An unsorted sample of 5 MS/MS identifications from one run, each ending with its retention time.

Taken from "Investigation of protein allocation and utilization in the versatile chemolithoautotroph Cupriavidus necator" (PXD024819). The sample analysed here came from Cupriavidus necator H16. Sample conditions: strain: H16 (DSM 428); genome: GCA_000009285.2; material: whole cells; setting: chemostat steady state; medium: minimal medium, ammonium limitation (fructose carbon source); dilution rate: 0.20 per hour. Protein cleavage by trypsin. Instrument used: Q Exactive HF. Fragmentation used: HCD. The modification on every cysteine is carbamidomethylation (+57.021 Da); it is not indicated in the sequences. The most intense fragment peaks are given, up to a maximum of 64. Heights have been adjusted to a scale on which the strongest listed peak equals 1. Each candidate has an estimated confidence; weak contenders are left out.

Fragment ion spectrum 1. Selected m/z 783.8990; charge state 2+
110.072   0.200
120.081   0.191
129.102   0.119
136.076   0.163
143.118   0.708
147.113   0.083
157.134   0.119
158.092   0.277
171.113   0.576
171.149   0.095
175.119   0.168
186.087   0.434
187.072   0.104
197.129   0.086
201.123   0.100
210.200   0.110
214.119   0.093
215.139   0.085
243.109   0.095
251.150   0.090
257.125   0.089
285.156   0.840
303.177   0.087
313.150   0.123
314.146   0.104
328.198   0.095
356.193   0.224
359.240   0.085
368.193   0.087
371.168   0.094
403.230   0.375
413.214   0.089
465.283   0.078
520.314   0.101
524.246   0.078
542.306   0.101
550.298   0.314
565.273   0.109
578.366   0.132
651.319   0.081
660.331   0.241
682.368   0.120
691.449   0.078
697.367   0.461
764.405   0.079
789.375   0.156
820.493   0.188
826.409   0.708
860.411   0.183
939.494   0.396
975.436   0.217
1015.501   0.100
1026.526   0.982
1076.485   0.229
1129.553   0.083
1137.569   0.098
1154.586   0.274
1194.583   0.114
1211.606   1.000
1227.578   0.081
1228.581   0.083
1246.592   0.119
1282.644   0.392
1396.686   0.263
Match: AVNAGQSIEFFRVE - very strong, 99%
Matched peaks:
120.081	Imm-F
143.118	a2
158.092	internal-NA-CO
171.113	b2
186.087	internal-NA
201.123	internal-SI
214.119	internal-VN
243.109	internal-NAG
257.125	internal-AGQ
285.156	b3
328.198	a4
356.193	b4
371.168	internal-NAGQ
403.230	y3
413.214	b5
524.246	b6-NH3
550.298	y4
697.367	y5
826.409	y6
939.494	y7
1026.526	y8
1154.586	y9
1194.583	y10-NH3
1211.606	y10
1282.644	y11
1396.686	y12
Likely also present: IHTLIIEPSVGLTDAEADDIAR, 3+, precursor 783.75. Ions: y1 175.119, b2 251.150, y3 359.240, b4 465.283, b5 578.366, y6 660.331, b6 691.449, y7 789.375, b7 820.493, y8 860.411, y9 975.436, y10 1076.485, y12 1246.592
Recorded at 50.0 min

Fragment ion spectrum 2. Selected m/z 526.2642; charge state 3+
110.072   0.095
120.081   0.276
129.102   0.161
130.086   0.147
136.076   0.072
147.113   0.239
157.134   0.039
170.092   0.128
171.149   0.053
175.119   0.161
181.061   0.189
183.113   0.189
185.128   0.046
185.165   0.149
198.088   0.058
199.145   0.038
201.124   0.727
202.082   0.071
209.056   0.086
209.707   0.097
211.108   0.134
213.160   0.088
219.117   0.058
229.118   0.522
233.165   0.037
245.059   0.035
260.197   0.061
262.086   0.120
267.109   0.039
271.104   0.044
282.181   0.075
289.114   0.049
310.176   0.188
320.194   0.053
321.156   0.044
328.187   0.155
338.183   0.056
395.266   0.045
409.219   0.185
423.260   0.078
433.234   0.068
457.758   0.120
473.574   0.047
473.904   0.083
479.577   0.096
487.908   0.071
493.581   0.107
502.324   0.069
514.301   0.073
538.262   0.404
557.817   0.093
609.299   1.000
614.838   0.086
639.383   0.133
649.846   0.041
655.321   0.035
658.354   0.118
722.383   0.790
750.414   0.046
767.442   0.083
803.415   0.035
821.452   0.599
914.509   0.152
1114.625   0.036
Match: NM[Oxidation]SNSLFQHELIK - very strong, 99%
Matched peaks:
110.072	Imm-H
120.081	Imm-F
129.102	y1-H2O
130.086	y1-NH3
147.113	y1
198.088	b2-CH4SO
245.059	b2-NH3
260.197	y2
262.086	b2
271.104	internal-SNS-H2O
289.114	internal-SNS
320.194	y5++
457.758	y7++
502.324	y4
514.301	y8++
557.817	y9++
614.838	y10++
639.383	y5
649.846	y11-NH3++
658.354	y11++
750.414	y6-NH3
767.442	y6
914.509	y7
1114.625	y9
Recorded at 34.4 min

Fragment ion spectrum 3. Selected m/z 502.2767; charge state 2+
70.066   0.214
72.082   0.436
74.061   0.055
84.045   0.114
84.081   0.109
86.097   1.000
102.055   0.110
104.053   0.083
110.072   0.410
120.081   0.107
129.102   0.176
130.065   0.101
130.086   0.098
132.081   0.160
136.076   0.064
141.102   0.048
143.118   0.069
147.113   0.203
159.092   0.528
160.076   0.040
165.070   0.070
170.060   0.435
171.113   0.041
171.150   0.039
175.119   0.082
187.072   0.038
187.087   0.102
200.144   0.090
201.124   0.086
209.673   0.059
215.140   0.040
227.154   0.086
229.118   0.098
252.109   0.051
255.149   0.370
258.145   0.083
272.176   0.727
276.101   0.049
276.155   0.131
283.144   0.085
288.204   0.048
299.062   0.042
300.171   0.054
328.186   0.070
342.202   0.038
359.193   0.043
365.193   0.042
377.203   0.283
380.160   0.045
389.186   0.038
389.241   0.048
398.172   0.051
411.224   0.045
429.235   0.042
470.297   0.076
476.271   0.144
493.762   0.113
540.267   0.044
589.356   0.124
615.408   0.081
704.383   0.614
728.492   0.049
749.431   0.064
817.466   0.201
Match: WIDIVTEK - very strong, 99%
Matched peaks:
72.082	Imm-V
74.061	Imm-T
84.045	Imm-E-H2O
84.081	Imm-K-NH3
86.097	Imm-L/I
102.055	Imm-E
129.102	y1-H2O
130.086	y1-NH3
147.113	y1
159.092	Imm-W
201.124	internal-VT
229.118	internal-ID
258.145	y2-H2O
272.176	a2
276.155	y2
300.171	b2
328.186	internal-DIV
342.202	internal-IDI
359.193	y3-H2O
377.203	y3
429.235	internal-DIVT
476.271	y4
493.762	precursor-NH3++
589.356	y5
704.383	y6
817.466	y7
Likely also present: M[Oxidation]QIILLEK, 2+, precursor 502.30. Ions: b2 276.101, b3 389.186, y3 389.241, y5 615.408, y6 728.492
Recorded at 42.4 min

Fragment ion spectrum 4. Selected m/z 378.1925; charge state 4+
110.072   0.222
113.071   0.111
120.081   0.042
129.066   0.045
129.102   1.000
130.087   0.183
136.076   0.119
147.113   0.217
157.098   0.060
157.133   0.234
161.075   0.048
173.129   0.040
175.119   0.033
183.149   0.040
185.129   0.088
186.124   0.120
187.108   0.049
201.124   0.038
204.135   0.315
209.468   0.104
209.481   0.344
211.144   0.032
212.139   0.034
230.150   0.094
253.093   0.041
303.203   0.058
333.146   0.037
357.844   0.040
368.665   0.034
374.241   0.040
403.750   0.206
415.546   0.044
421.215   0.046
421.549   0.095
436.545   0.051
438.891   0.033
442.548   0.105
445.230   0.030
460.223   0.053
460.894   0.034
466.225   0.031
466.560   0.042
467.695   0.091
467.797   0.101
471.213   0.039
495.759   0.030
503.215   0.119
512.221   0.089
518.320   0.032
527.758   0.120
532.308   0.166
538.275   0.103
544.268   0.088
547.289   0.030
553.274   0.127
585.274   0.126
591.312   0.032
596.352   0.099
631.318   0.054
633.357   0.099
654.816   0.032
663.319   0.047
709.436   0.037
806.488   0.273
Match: LAGVDHM[Oxidation]HTGTAVGK - very strong, 99%
Matched peaks:
110.072	Imm-H
129.102	y1-H2O
130.087	y1-NH3
147.113	y1
157.133	a2
185.129	b2
186.124	y2-H2O
187.108	y2-NH3
204.135	y2
303.203	y3
374.241	y4
442.548	y13+++
466.225	y14+++
466.560	y14+++ isotope
495.759	y10-CH4SO++
527.758	y10++
532.308	y6
553.274	y11-CH4SO++
585.274	y11++
631.318	y13-CH4SO++
633.357	y7
663.319	y13++
Recorded at 17.0 min

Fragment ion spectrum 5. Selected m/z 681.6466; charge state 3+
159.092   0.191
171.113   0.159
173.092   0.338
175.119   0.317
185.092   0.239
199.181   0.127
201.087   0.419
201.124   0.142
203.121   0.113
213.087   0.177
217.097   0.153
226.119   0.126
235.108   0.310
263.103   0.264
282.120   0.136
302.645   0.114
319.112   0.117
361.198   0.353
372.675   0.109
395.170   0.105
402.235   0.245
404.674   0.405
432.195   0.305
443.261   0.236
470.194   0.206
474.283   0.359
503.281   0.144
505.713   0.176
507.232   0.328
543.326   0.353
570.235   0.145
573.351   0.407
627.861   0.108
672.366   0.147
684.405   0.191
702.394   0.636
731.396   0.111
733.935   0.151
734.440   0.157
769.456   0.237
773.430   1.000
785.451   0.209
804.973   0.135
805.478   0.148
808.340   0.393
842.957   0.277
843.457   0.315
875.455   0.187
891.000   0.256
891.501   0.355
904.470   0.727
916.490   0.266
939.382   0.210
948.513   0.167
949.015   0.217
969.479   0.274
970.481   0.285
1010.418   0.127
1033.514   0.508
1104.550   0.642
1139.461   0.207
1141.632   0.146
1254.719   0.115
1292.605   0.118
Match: SGHPGAPM[Oxidation]GMAEMAEVLWR - very strong, 99%
Matched peaks:
159.092	Imm-W
173.092	internal-AE-CO
175.119	y1
201.087	internal-AE
226.119	internal-PGA
282.120	b3
302.645	b7++
361.198	y2
404.674	b9++
470.194	b10++
474.283	y3
505.713	b11++
507.232	b6
570.235	b12++
573.351	y4
702.394	y5
773.430	y6
808.340	b9
904.470	y7
939.382	b10
1010.418	b11
1033.514	y8
1104.550	y9
1139.461	b12
1292.605	y11
Recorded at 50.7 min